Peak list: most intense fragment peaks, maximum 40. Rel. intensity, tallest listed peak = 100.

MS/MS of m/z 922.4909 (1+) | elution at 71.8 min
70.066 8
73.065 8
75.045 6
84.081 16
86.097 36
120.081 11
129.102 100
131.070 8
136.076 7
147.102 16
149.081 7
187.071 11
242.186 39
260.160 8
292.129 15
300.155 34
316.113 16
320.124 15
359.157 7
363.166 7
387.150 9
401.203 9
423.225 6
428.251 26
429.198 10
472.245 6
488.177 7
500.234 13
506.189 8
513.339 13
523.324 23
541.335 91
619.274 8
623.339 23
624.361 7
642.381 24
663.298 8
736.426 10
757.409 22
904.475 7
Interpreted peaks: 623.339 y5, 736.426 y6 +I, 187.071 b2 +GE, 300.155 b3 +I, 428.251 b4 +K, 541.335 b5 +I, 642.381 b6 +T, 757.409 b7 +D, 523.324 b5-H2O, 513.339 a5, 904.475 parent-H2O, 242.186 internal-IK, 84.081 imm K-NH3, 86.097 imm L/I, 120.081 imm F
ID: GEIKITDF
Assignment confidence: very high
Molecular formula: C42H67N9O14; Calculated monoisotopic mass: 921.4807 Da; Precursor mass error: +3.1 ppm; Bond coverage: 6 of 7; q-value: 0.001; Neutral mass: 921.484 Da; Order not shown by the fragments: G1-E2

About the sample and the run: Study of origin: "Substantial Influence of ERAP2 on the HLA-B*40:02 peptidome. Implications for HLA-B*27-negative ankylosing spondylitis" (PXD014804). Taxonomy: Homo sapiens. The samples were not digested with a protease. These are HCD spectra acquired on Q Exactive.